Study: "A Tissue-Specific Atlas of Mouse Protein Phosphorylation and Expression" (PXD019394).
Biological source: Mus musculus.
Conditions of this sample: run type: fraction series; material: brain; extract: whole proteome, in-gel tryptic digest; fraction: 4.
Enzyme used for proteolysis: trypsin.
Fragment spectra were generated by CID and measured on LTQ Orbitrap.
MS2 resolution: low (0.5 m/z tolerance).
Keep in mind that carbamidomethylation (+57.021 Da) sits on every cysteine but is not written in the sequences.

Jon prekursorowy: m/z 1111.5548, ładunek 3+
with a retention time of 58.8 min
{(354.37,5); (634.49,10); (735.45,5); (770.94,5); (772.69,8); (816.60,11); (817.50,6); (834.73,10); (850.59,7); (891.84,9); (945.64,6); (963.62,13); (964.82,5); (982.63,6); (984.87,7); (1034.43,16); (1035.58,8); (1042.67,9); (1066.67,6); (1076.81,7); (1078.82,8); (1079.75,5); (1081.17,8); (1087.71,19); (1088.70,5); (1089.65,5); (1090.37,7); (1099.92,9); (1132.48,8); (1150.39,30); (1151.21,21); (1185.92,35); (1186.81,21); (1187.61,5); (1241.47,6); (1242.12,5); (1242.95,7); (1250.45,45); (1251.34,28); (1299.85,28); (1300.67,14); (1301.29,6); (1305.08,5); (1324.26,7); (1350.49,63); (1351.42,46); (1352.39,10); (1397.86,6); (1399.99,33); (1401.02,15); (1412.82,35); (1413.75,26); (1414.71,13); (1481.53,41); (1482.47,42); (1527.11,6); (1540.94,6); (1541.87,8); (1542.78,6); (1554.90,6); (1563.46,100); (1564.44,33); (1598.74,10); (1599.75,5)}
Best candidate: HAYYVTVEAAPYWLQKPQSHLYGPGETAR, firm, 99%
Mods: none; Elemental formula: C155H222N40O43; Calculated mass: 3331.6414 Da; Error: +0.3 ppm; Cleavages seen: 13 of 28; Precursor neutral mass: 3331.643 Da; Residues the ladder does not order: E8-A9, A10-Y12, L14-Q15, P17-L21, Y22-R29
Marked peaks:
  354.37 b3-H2O
  634.49 b5
  735.45 b6
  770.94 y14++
  816.60 b7-H2O
  817.50 b7-H2O M+1
  834.73 b7 or y15++
  850.59 y8
  891.84 y16++
  963.62 y9 or b8
  984.87 y17++
  1034.43 b9
  1035.58 b9 M+1
  1042.67 y27+++
  1087.71 b10-H2O
  1088.70 b10-H2O M+1
  1150.39 y20++
  1185.92 y21++ or b20++
  1250.45 y22++
  1299.85 y23++
  1350.49 y24++
  1399.99 y25++
  1412.82 y13
  1413.75 y13 M+1
  1481.53 y26++
  1540.94 y14
  1598.74 y28++